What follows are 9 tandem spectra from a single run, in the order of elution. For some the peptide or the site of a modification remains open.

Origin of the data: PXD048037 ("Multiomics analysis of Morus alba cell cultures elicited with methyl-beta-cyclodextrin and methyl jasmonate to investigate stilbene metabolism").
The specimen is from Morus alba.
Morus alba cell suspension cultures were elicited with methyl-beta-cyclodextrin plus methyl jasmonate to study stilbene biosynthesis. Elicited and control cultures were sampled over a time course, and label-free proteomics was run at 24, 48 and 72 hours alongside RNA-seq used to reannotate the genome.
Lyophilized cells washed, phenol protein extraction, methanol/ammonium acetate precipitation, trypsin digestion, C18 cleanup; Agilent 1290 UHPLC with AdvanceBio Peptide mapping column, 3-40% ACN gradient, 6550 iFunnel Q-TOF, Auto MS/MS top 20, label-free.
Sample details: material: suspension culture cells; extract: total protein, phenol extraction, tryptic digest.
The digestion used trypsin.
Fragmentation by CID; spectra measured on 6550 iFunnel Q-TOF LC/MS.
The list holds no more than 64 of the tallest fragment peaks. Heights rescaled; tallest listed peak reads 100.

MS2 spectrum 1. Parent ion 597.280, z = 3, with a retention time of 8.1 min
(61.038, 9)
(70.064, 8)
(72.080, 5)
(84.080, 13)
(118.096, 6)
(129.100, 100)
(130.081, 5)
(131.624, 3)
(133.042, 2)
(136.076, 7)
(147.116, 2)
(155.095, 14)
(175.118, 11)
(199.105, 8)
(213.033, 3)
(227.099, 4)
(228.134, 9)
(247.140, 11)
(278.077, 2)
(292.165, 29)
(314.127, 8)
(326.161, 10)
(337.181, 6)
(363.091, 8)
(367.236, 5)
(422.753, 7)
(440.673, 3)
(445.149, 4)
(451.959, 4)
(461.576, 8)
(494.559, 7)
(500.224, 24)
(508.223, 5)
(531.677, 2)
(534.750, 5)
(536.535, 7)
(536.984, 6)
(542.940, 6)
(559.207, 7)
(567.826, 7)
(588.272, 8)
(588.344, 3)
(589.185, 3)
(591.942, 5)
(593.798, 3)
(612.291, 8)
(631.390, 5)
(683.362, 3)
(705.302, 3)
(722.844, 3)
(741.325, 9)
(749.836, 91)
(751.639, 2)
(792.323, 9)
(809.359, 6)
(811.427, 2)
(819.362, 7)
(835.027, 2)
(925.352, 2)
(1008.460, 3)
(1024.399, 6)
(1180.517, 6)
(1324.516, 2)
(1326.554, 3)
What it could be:
1. YKPESC(+57.02)DVQAHKGDR: 0.90
Calculated mass: 1788.8213 Da
Assignments: 70.06 is immonium P | 72.08 is immonium V | 84.08 is immonium K-17 | 133.04 is immonium C(cam) | 136.08 is immonium Y | 175.12 is y1 | 292.17 is b2 | 440.67 is b7(2+) | 500.22 is y13(3+) | 588.27 is b5-17 | 683.36 is y6 | 741.33 is y13-17(2+) | 749.84 is y13(2+) | 811.43 is y7

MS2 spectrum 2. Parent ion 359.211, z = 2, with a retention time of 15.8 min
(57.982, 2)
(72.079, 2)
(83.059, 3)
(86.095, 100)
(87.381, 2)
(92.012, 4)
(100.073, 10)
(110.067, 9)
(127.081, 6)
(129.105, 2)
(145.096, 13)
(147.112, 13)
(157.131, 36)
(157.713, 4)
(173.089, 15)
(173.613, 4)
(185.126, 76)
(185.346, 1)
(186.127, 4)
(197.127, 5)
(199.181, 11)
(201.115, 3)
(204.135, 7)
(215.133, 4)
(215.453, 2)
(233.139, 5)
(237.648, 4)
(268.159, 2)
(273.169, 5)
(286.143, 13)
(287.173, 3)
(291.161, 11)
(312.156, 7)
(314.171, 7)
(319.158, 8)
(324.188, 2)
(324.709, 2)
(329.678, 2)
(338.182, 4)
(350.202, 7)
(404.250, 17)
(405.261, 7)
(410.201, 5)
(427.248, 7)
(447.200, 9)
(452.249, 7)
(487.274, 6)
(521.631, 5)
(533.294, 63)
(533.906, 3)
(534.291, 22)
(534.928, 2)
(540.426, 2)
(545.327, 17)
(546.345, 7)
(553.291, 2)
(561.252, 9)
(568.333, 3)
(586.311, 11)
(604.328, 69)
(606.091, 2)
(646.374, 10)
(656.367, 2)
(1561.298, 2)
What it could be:
1. LAEISGK: 0.99
Calculated mass: 716.4069 Da
Assignments: 86.10 is immonium L/I | 147.11 is y1 | 157.13 is a2 | 185.13 is b2 | 204.14 is y2 | 291.16 is y3 | 314.17 is b3 | 350.20 is p-18(2+) | 404.25 is y4 | 427.25 is b4 | 533.29 is y5 | 553.29 is b6-18 | 586.31 is y6-18 | 604.33 is y6

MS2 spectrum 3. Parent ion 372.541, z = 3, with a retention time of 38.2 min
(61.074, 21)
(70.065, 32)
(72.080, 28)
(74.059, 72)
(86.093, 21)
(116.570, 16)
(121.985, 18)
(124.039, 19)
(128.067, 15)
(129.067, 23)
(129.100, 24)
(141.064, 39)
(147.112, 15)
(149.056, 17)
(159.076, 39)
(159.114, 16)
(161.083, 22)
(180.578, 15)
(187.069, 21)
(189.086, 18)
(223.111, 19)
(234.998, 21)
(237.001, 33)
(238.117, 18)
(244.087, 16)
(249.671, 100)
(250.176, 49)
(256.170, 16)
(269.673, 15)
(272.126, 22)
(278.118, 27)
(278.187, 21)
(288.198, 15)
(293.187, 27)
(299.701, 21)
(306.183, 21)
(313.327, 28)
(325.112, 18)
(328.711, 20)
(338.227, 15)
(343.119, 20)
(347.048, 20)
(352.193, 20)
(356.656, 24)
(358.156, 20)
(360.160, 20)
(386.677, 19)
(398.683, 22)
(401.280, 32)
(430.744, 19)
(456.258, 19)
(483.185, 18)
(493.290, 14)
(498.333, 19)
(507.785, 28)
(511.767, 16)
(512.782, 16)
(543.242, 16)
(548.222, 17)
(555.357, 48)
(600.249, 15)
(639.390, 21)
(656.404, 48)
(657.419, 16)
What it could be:
1. GESSVTGPLIR: 0.99
Calculated mass: 1114.5982 Da
Assignments: 70.07 is immonium P | 72.08 is immonium V | 74.06 is immonium T | 86.09 is immonium L/I | 159.08 is a2 | 187.07 is b2 | 249.67 is y4(2+) | 269.67 is y5-17(2+) | 278.19 is y5(2+) | 288.20 is y2 | 328.71 is y6(2+) | 343.12 is b4-18 | 401.28 is y3 | 456.26 is y9-18(2+) | 498.33 is y4 | 543.24 is b6-18 | 555.36 is y5 | 600.25 is b7-18 | 639.39 is y6-17 | 656.40 is y6

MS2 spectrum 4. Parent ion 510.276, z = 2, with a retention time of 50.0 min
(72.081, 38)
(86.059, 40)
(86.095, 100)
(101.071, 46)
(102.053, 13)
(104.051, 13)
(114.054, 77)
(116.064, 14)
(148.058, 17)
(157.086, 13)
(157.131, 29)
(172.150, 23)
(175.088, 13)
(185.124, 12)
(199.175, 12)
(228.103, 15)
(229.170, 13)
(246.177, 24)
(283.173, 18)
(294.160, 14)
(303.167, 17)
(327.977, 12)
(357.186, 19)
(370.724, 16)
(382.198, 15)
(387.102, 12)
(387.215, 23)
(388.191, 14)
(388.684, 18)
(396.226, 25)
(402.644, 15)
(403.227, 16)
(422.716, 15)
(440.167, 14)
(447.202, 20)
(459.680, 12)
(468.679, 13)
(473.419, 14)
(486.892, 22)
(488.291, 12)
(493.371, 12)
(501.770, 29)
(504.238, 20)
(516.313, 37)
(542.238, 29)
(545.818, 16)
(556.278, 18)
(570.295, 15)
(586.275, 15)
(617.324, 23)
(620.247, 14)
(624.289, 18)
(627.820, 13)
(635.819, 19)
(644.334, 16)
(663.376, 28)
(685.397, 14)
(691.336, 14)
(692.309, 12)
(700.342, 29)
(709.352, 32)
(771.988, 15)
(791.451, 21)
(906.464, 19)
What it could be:
1. LDQFLIDR: 0.90
Calculated mass: 1018.5447 Da
Assignments: 86.10 is immonium L/I | 101.07 is immonium Q | 387.22 is y6-18(2+) | 396.23 is y6(2+) | 403.23 is y3 | 501.77 is p-17(2+) | 504.24 is b4 | 516.31 is y4 | 617.32 is b5 | 663.38 is y5 | 791.45 is y6 | 906.46 is y7

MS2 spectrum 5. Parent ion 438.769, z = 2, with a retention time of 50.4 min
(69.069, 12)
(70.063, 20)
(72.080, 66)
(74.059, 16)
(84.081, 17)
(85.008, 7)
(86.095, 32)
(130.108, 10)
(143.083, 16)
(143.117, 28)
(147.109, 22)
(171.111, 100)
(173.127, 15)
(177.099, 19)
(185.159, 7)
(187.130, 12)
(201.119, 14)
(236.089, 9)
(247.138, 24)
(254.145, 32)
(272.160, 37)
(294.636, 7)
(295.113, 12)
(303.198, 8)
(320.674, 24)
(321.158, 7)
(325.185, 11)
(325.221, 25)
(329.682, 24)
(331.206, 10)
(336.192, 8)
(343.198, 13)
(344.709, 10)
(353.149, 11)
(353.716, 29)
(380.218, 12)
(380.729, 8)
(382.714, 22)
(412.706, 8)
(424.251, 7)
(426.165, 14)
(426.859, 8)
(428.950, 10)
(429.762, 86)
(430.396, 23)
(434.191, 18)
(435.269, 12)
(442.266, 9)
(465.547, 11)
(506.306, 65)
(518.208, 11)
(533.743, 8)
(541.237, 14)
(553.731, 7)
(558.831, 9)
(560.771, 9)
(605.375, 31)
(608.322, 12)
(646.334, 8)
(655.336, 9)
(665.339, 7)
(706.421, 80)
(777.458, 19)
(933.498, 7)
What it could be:
1. VATVAFLR: 0.99
Calculated mass: 875.5229 Da
Assignments: 72.08 is immonium V | 74.06 is immonium T | 86.10 is immonium L/I | 143.12 is a2 | 171.11 is b2 | 272.16 is b3 | 343.20 is ATVA internal | 344.71 is y6-18(2+) | 353.72 is y6(2+) | 424.25 is b5-18 | 429.76 is p-18(2+) | 435.27 is y3 | 442.27 is b5 | 506.31 is y4 | 605.38 is y5 | 706.42 is y6 | 777.46 is y7

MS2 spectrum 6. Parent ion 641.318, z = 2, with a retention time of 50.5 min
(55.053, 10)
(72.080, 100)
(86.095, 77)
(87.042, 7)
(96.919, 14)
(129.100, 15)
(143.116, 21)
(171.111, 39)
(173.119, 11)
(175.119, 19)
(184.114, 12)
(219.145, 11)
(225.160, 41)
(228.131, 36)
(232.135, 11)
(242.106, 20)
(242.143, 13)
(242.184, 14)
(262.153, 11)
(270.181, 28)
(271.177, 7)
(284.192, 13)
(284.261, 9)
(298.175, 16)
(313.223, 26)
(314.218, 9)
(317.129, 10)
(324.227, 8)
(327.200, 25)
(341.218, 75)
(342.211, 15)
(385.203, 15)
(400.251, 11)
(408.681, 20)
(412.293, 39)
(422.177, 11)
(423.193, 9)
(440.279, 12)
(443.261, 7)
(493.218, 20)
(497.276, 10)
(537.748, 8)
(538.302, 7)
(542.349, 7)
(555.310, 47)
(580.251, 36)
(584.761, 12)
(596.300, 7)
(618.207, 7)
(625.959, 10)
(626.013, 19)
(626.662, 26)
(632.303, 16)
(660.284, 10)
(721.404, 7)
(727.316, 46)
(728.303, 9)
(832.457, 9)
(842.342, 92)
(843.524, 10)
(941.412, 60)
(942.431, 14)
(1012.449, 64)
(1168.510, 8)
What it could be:
1. IGVAVDFSAC(+57.02)SR: 0.99
Calculated mass: 1280.6183 Da
Assignments: 72.08 is immonium V | 86.10 is immonium L/I | 143.12 is a2 | 171.11 is b2 | 175.12 is y1 | 228.13 is GVA internal | 242.18 is a3 | 262.15 is y2 | 270.18 is b3 | 313.22 is a4 | 327.20 is GVAV internal | 341.22 is b4 | 412.29 is a5 | 422.18 is y3 | 440.28 is b5 | 493.22 is y4 | 555.31 is b6 | 580.25 is y5 | 632.30 is p-18(2+) | 727.32 is y6 | 842.34 is y7 | 941.41 is y8 | 1012.45 is y9

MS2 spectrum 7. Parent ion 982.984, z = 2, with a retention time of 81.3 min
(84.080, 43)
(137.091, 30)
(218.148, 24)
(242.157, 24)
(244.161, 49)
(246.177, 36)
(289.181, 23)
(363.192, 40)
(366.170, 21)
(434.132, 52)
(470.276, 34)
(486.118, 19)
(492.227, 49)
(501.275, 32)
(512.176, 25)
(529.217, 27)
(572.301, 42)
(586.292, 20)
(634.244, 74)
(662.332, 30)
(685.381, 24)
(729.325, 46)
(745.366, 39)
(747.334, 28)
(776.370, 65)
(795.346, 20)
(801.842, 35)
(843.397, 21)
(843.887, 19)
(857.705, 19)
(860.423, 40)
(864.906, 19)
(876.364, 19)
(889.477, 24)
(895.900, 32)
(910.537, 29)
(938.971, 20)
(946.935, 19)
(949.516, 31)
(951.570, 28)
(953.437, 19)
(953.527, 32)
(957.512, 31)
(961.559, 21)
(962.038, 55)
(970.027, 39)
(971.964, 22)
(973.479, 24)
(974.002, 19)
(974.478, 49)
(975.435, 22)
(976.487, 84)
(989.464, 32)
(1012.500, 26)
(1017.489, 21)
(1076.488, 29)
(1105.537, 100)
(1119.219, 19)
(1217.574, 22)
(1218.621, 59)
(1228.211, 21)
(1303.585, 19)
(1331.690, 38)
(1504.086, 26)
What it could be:
1. SC(+57.02)DASLLLESLNGIESEK: 0.99
Calculated mass: 1963.9408 Da
Assignments: 84.08 is immonium K-17 | 363.19 is y3 | 434.13 is b4 | 492.23 is y4 | 634.24 is b6 | 662.33 is y6 | 729.33 is b7-18 | 747.33 is b7 | 776.37 is y7 | 860.42 is b8 | 889.48 is y8 | 974.48 is p-17(2+) | 976.49 is y9 | 989.46 is b9 | 1076.49 is b10 | 1105.54 is y10 | 1218.62 is y11 | 1331.69 is y12

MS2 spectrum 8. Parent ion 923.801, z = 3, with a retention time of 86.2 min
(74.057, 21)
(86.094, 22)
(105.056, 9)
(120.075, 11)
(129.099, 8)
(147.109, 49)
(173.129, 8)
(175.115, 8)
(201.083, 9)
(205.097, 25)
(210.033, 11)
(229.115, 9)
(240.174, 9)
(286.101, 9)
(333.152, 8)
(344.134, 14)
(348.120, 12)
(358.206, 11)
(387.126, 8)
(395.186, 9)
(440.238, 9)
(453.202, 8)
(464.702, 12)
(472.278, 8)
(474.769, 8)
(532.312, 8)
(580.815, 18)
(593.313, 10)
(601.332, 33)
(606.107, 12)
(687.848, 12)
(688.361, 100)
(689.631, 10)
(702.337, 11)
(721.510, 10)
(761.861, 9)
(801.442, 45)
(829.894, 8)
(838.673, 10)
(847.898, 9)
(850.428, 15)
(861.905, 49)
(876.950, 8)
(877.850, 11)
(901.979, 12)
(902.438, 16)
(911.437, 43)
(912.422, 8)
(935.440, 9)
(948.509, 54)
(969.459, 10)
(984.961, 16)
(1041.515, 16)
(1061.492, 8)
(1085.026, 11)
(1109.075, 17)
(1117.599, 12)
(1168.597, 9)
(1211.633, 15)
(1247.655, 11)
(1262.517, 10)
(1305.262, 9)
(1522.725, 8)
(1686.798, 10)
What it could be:
1. TMDSTSLTSDKLELAEVFLSPSGNVK: 0.90
Calculated mass: 2768.3790 Da
Assignments: 86.09 is immonium L/I | 205.10 is a2 | 229.12 is EV internal | 348.12 is b3 | 601.33 is y6 | 688.36 is y7 | 761.86 is b14(2+) | 801.44 is y8 | 861.91 is b16(2+) | 902.44 is b17-18(2+) | 911.44 is b17(2+) | 948.51 is y9 | 984.96 is b18(2+) | 1041.52 is b19(2+) | 1085.03 is b20(2+) | 1109.08 is y21-17(2+) | 1117.60 is y21(2+) | 1211.63 is y23(2+) | 1247.66 is y12 | 1522.73 is b14

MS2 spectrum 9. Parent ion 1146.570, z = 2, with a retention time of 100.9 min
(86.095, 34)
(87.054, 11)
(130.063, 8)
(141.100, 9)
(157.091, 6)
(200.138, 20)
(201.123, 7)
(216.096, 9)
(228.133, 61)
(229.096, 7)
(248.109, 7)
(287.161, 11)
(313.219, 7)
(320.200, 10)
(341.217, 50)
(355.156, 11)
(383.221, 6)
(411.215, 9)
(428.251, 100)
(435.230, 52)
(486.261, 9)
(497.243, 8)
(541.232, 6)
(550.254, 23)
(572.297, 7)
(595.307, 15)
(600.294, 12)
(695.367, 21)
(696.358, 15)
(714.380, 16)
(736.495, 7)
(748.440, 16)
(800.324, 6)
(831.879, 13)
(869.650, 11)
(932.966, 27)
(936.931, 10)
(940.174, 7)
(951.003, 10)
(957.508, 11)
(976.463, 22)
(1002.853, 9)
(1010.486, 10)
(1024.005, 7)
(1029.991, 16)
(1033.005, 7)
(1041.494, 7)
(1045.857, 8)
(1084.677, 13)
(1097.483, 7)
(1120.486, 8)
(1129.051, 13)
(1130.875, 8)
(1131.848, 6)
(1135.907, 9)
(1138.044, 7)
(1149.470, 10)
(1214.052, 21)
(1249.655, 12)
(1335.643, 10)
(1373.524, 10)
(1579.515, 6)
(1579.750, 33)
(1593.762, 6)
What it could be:
1. NILSPSTPFFFNTLYDPYR: 0.60
2. NLLSPSTPFFFNTLYDPYR: 0.30
Assignments (best match): 86.10 is immonium L/I | 87.05 is a1 | 200.14 is a2 | 201.12 is LS internal | 216.10 is NT internal | 228.13 is b2 | 313.22 is a3 | 341.22 is b3 | 428.25 is b4 | 435.23 is y3 | 550.25 is y4 | 595.31 is b6-17 | 695.37 is b7-18 | 696.36 is b7-17 | 932.97 is y15(2+) | 957.51 is b9 | 976.46 is y16(2+) | 1024.01 is y17-18(2+) | 1033.01 is y17(2+) | 1041.49 is y8 | 1138.04 is p-17(2+) | 1335.64 is y10 | 1579.75 is y12